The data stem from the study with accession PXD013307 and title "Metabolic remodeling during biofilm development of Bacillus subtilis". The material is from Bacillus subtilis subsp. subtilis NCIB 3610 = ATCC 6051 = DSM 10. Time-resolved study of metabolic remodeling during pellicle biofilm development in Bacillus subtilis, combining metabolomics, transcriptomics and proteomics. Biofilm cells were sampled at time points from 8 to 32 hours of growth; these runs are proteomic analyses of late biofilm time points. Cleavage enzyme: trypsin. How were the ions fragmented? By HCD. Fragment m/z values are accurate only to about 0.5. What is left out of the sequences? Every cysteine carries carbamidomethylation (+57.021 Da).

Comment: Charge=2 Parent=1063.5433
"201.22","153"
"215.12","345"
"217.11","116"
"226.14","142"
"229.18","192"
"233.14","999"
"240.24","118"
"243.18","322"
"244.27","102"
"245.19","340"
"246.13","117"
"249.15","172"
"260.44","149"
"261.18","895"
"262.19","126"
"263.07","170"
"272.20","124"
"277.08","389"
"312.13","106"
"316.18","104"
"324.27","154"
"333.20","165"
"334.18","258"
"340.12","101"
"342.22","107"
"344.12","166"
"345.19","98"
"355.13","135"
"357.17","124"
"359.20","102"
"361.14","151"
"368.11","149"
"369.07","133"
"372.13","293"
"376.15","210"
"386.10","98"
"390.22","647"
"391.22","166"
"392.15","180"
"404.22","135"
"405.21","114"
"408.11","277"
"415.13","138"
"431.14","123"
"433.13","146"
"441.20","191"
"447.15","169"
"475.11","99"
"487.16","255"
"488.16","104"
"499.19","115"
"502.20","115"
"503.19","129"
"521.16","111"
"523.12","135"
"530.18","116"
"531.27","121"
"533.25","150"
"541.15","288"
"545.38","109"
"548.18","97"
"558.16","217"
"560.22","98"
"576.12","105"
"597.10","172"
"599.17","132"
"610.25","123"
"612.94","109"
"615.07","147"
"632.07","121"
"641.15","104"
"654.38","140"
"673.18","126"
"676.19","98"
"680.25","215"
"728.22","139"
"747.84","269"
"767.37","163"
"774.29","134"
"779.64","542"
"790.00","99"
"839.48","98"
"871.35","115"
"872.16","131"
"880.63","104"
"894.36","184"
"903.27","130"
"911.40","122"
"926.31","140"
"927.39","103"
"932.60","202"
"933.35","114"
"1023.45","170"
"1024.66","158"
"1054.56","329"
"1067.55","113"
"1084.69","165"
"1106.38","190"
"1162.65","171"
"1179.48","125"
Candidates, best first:
1. EAANMDPQEFLLLIHAWK - 90%
Mods: none | Formula: C98H148N24O27S | Calculated monoisotopic mass: 2125.0666 Da | Explained intensity: 13% | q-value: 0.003 | Source protein: Polyketide synthase PksR (pksR, O31784) | Residues: 1607-1624 | Protein's organism: Bacillus subtilis | Neutral mass: 2125.072 Da
Fragment ions: precursor-H2O 2+ (1054.56), y4 (541.15), y2 (333.20), y6 (767.37), b2 (201.22), b4-H2O (368.11), b6-NH3 (615.07), y5 (654.38), y3 (404.22), b3 (272.20), b6 (632.07), b5-H2O (499.19), y7 (880.63), b4 (386.10), b8-H2O (839.48)